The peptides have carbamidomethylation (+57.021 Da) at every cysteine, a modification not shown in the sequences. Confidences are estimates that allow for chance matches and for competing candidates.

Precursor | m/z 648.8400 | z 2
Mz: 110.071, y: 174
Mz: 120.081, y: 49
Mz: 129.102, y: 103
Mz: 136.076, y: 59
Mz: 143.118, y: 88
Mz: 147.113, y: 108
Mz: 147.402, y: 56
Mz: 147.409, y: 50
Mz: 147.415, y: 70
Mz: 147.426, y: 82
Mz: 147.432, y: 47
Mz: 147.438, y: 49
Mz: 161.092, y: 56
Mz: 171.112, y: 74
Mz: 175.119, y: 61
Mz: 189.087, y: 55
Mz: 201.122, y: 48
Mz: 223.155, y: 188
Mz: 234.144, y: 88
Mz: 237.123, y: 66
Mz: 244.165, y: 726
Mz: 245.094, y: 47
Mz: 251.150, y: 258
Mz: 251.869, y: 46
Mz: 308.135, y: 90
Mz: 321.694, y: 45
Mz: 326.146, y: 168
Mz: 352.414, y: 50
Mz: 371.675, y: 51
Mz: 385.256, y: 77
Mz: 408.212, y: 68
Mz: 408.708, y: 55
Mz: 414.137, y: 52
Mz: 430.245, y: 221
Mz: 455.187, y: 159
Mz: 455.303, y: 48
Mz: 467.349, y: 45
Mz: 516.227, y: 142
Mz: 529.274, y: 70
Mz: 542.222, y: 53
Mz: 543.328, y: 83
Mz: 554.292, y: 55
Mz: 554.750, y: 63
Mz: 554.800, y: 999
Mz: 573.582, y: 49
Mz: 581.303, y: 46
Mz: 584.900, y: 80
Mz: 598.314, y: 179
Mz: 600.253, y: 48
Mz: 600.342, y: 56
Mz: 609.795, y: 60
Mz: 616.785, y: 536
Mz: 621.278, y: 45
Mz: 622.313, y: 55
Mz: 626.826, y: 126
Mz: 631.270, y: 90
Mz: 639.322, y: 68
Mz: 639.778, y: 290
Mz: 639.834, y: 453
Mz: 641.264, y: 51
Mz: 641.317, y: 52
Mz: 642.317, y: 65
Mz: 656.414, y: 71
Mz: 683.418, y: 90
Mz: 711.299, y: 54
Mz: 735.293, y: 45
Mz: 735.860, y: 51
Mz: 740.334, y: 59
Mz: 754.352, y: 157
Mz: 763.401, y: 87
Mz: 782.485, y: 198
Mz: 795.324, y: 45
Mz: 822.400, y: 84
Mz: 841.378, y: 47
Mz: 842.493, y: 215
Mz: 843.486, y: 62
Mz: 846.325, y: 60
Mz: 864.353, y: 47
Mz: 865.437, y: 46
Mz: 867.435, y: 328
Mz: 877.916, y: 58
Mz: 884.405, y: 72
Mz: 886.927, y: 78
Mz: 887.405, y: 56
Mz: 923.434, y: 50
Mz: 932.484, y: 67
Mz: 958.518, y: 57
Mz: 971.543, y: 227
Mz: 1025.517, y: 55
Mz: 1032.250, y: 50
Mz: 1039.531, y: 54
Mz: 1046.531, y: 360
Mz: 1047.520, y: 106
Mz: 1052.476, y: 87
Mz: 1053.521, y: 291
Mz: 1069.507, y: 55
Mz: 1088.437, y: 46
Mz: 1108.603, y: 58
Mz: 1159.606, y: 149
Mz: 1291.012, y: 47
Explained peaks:
- y(1), 147.113
- y(2), 244.165
- y(3), 430.245
- y(4), 543.328
- y(5), 656.414
- y(6), 842.493
- y(7), 971.543
- y(8), 1108.603
- y(8)^2+, 554.800
- y(9)^2+, 598.314
- b(2), 189.087
- b(3), 326.146
- b(4), 455.187
- b(5), 641.264
- b(6), 754.352
- b(7), 867.435
- b(8), 1053.521
- y(1)-H2O, 129.102
- b(3)-H2O, 308.135
- a(2), 161.092
- a(8), 1025.517
- precursor-H2O^2+, 639.834
- imm H, 110.071
Putative peptide: TSHEWLLWPK
Certainty: very high, 99%
Could also be: none found
Mods: none | Calculated monoisotopic mass: 1295.6663 Da | Intensity explained: 44% | Bond coverage: 9 of 9 | Observed mass: 1295.665 Da

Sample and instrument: The sample: run type: standard. How were the ions fragmented? By HCD. The sample consists of synthetic peptides.